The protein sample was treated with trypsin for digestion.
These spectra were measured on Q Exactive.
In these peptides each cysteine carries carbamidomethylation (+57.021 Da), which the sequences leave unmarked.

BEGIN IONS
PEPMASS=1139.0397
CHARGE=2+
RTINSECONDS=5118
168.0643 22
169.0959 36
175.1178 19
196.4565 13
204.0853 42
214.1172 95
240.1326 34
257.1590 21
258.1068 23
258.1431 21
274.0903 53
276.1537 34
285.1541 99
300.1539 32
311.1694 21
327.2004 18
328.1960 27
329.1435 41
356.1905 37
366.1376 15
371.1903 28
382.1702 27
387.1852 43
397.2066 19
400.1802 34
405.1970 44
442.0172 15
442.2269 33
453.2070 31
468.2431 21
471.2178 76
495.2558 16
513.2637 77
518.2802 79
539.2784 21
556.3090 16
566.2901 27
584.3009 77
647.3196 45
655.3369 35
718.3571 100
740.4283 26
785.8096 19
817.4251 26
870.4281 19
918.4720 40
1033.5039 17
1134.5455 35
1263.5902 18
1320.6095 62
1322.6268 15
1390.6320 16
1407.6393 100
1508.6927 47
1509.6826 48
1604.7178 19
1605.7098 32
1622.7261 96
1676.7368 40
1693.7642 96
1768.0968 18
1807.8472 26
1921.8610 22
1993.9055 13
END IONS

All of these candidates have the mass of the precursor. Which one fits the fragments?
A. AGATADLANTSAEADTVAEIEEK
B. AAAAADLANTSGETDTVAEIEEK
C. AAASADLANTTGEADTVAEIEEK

Option B. Count the b and y ions that match: 8 for A, 23 for B and 9 for C.

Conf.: 99%
Peak assignments: b3 (214.1172) | a4 (257.1590) | int(AAD) (258.1068) | y2-H2O (258.1431) | y2 (276.1537) | b4 (285.1541) | int(ADL) (300.1539) | a5 (328.1960) | int(AAAD) (329.1435) | b5 (356.1905) | int(AADL) (371.1903) | y3-H2O (387.1852) | y3 (405.1970) | b6-H2O (453.2070) | b6 (471.2178) | y4 (518.2802) | a7 (556.3090) | b7-H2O (566.2901) | b7 (584.3009) | y5 (647.3196) | b8 (655.3369) | y6 (718.3571) | y7 (817.4251) | b10 (870.4281) | y8 (918.4720) | y9 (1033.5039) | y10 (1134.5455) | y11 (1263.5902) | y12 (1320.6095) | y13 (1407.6393) | y14 (1508.6927) | y15-H2O (1604.7178) | y15-NH3 (1605.7098) | y15 (1622.7261) | y16-NH3 (1676.7368) | y16 (1693.7642) | y18 (1921.8610)